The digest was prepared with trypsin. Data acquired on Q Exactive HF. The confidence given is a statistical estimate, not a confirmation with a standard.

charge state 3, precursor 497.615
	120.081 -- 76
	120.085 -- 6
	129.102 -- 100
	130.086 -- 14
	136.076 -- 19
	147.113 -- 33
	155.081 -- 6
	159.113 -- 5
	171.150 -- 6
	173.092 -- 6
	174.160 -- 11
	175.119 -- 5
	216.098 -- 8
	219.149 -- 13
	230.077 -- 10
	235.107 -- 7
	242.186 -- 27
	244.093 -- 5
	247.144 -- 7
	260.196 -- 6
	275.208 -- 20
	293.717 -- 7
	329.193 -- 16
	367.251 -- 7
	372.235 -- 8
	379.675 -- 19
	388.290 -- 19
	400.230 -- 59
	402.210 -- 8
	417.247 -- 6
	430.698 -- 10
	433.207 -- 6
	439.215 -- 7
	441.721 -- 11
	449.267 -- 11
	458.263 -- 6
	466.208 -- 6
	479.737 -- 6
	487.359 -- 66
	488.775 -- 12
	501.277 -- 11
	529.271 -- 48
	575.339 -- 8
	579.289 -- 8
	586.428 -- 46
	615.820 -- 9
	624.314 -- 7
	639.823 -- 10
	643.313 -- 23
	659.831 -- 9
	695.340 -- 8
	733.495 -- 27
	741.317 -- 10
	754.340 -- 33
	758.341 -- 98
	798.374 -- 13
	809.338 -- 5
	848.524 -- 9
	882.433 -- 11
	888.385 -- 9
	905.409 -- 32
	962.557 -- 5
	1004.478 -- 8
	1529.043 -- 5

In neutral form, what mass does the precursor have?
M = (m/z − 1.00728) × 3 = 1489.823 Da.

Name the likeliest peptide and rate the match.
RTAAENDFVVLKK
How sure: 0.99

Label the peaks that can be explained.
129.10,y1-H2O
758.34,b7
120.08,imm. F
487.36,y4
400.23,b4
529.27,b5
586.43,y5
147.11,y1
905.41,b8
733.50,y6
242.19,internal LK
643.31,b6
275.21,y2
379.68,b7++
388.29,y3
329.19,b3
130.09,y1-NH3
219.15,internal FV-CO
501.28,a5
230.08,internal ND
741.32,b7-NH3
888.39,b8-NH3
848.52,y7
372.24,a4
1004.48,b9
216.10,internal EN-CO
293.72,y5++
367.25,y6++
247.14,internal FV
155.08,internal TA-H2O
173.09,internal TA
244.09,internal EN
962.56,y8

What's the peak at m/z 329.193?
What appears at m/z 329.193 is b3, namely the first 3 residues (RTA), charge 1+.